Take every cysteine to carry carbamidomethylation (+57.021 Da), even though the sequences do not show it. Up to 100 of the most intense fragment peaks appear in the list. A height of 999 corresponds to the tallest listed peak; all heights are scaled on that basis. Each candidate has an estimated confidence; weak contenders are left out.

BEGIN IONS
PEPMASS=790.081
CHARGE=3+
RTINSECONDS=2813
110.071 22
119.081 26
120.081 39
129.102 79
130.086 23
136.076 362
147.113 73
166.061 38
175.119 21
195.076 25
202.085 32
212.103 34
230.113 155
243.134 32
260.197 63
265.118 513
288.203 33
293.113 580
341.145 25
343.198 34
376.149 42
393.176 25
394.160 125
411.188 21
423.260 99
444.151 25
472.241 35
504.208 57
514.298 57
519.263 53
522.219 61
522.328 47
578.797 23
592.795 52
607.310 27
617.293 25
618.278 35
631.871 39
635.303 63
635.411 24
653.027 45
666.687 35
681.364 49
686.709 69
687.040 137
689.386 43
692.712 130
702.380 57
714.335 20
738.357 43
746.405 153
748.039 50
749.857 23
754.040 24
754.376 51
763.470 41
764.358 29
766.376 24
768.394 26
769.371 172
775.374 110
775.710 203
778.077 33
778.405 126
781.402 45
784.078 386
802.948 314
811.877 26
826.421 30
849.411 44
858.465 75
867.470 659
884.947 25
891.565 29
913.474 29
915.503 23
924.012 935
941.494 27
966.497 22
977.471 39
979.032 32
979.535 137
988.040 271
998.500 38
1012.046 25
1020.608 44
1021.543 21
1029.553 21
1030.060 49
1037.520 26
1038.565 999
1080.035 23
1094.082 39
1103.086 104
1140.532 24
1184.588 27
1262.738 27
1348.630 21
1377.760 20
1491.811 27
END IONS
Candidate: YETQLELNDELEKQIVYLK
Confidence in the match: very strong, 99%
Modifications: none; Share of listed intensity explained: 76%; Precursor neutral mass: 2367.221 Da
Annotation: 1038.565 [y(17)^2]; 924.012 [y(15)^2]; 867.470 [y(14)^2]; 293.113 [b(2)]; 265.118 [a(2)]; 784.078 [precursor-H2O^3]; 136.076 [imm(Y)]; 802.948 [y(13)^2]; 988.040 [y(16)^2]; 230.113 [internal-TQ]; 746.405 [y(12)^2]; 979.535 [y(16)-NH3^2]; 692.712 [y(17)^3]; 394.160 [b(3)]; 1103.086 [y(18)^2]; 423.260 [y(3)]; 129.102 [y(1)-H2O]; 858.465 [y(14)-H2O^2]; 147.113 [y(1)]; 635.303 [b(5)]; 260.197 [y(2)]; 522.219 [b(4)]; 504.208 [b(4)-H2O]; 1030.060 [y(17)-NH3^2]; 522.328 [y(4)]; 1020.608 [y(8)]; 689.386 [y(11)^2]; 376.149 [b(3)-H2O]; 763.470 [y(6)]; 631.871 [y(10)^2]; 1094.082 [y(18)-H2O^2]; 618.278 [b(5)-NH3]; 472.241 [internal-ETQL]; 343.198 [internal-TQL]; 212.103 [internal-TQ-H2O]; 979.032 [y(16)-H2O^2]; 243.134 [internal-LE]; 891.565 [y(7)]; 1491.811 [y(12)]; 1262.738 [y(10)]; 607.310 [a(5)]; 617.293 [b(5)-H2O]; 635.411 [y(5)]; 130.086 [y(1)-NH3]; 915.503 [y(15)-NH3^2]; 1029.553 [y(17)-H2O^2]; 1348.630 [b(11)]; 1377.760 [y(11)]

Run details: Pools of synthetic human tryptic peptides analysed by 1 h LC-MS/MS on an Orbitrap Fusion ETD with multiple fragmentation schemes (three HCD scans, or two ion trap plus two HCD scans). For these spectra the fragmentation method was HCD. These are synthetic peptides, not a digest.